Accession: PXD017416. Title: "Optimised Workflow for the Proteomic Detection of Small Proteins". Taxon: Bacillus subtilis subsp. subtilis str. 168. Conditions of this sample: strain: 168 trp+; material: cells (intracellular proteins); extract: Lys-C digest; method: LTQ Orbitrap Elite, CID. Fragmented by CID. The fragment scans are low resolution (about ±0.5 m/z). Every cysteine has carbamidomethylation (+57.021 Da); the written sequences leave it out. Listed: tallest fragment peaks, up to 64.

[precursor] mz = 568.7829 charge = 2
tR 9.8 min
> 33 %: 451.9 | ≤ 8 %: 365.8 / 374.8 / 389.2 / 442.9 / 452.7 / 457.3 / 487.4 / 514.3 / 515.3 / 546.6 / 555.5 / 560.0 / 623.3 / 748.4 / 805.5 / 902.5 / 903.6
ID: YAPGPHGPGQR - near certain, 99%
Mods: none | Error: -0.9 ppm | Matched intensity: 83% | Bonds covered: 5 of 10 | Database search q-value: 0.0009 | Protein: Small ribosomal subunit protein uS4 (rpsD, P21466) | Location: 31-41 | Species: Bacillus subtilis | Neutral mass: 1135.551 Da | Residues the ladder does not order: P3-G4, P5-H6, P8-R11
Matched peaks:
mz,ion
389.2,b4
451.9,y9^2+
457.3,y4
487.4,y10^2+
514.3,y5
515.3,y5 13C
560.0,p-18^2+
623.3,b6
902.5,y9
903.6,y9 13C